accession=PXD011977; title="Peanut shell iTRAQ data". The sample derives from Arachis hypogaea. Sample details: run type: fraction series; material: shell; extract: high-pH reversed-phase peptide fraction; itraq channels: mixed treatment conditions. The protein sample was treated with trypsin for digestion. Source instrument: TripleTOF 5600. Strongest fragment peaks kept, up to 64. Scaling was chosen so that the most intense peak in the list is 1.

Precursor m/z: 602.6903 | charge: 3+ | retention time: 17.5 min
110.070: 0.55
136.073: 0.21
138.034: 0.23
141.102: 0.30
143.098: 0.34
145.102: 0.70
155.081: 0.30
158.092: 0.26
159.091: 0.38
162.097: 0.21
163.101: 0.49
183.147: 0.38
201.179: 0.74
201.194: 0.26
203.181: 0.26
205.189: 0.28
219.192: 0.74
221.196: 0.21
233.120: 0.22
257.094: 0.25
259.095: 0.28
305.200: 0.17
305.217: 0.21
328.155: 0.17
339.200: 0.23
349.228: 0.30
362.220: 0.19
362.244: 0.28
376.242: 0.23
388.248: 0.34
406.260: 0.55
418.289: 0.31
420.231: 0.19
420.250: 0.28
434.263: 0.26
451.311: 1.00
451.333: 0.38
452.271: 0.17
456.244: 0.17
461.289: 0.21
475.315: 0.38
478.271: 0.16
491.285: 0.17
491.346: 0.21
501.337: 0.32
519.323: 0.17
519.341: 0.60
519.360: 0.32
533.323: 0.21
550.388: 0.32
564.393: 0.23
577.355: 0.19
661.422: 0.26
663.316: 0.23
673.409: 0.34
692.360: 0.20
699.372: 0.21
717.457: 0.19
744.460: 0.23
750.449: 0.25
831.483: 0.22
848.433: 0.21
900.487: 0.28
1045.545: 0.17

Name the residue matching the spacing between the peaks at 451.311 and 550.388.
The separation is 99.077, consistent with valine (V) at residue mass 99.068.

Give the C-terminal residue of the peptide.
K, lysine.

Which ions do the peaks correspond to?
451.311 y1
519.341 b2
406.260 b1
673.409 b4
550.388 y2
501.337 b2-H2O
900.487 b7-H2O
661.422 y3-NH3
339.200 PLQ internal
744.460 b5
831.483 b6
491.346 a2

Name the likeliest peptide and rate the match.
[+304.2054]-TLPGASSPLQVK[+304.2054]
Estimated confidence: very high, 99%